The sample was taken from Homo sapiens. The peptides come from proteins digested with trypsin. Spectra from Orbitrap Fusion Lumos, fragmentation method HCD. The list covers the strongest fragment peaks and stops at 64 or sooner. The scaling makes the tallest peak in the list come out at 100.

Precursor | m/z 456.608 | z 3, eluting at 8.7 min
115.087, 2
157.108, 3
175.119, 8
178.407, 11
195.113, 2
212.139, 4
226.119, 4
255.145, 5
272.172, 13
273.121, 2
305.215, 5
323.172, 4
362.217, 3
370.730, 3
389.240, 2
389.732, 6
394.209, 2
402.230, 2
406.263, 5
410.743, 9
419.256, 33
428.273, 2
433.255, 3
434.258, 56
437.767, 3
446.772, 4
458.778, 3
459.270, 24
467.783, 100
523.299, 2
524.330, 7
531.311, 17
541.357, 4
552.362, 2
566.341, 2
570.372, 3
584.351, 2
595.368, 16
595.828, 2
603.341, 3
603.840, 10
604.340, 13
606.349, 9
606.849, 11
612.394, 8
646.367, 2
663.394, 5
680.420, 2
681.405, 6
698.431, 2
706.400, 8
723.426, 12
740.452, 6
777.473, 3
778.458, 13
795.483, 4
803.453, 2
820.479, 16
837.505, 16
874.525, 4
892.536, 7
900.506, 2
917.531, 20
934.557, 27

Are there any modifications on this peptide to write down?
Affirmative: a TMTpro tag on the N-terminus.

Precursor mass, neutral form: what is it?
Neutral mass: 1366.802 Da; formula: (m/z − 1.00728) × 3.

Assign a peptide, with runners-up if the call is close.
* [TMTpro]-EPPQALRPR 0.99

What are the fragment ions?
467.783 y8++
434.258 b1
419.256 y7++
934.557 y8
459.270 y8-NH3++
917.531 y8-NH3
531.311 b2
837.505 y7
595.368 y5-NH3
820.479 y7-NH3
272.172 y2
723.426 y6-NH3
410.743 y7-NH3++
175.119 y1
612.394 y5
524.330 y4-NH3
740.452 y6
406.263 a1
255.145 y2-NH3
663.394 int PPQALR
305.215 whole tag
323.172 int PPQ
226.119 int PQ
541.357 y4
370.730 y6++
157.108 y1-H2O
362.217 y6-NH3++
195.113 int PP
428.273 y3
394.209 int PPQA
566.341 int PQALR

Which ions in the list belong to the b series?
b1 and b2.

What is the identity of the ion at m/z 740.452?
Identity of m/z 740.452: y6 - the last 6 residues (QALRPR), charge 1+.

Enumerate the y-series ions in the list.
y1, y2, y3, y4, y5, y6, y7 and y8.

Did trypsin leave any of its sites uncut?
It has none.